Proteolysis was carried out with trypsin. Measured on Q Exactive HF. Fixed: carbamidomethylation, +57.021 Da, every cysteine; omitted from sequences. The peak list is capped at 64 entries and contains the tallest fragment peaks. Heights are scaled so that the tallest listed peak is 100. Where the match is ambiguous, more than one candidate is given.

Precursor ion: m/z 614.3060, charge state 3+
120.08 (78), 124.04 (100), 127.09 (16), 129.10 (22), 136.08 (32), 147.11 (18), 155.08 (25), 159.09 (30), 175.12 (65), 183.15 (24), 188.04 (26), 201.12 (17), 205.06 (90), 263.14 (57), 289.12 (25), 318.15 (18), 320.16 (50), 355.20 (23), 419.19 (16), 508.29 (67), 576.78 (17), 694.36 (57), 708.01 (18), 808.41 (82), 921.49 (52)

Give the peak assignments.
y1 175.12 | y4 508.29 | y5 694.36 | y6 808.41 | y7 921.49 | b2 205.06 | b3 318.15 | b4 419.19 | y9-17(2+) 576.78 | b4-64 355.20 | internal GP-28 127.09 | internal GP 155.08 | internal VT 201.12 | F immonium 120.08 | W immonium 159.09

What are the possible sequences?
GM[Oxidation]LTGPVTM[Oxidation]LNWSFVR
Match confidence: high, 99%
Lower-ranked matches: none in contention

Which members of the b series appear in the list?
b2, b3 and b4.

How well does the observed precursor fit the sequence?
The deviation from the calculated m/z of 614.3077 is -2.7 ppm.

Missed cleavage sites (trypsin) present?
None present.

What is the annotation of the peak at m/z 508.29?
The signal at m/z 508.29 corresponds to y4, namely the last 4 residues (SFVR), charge 1+.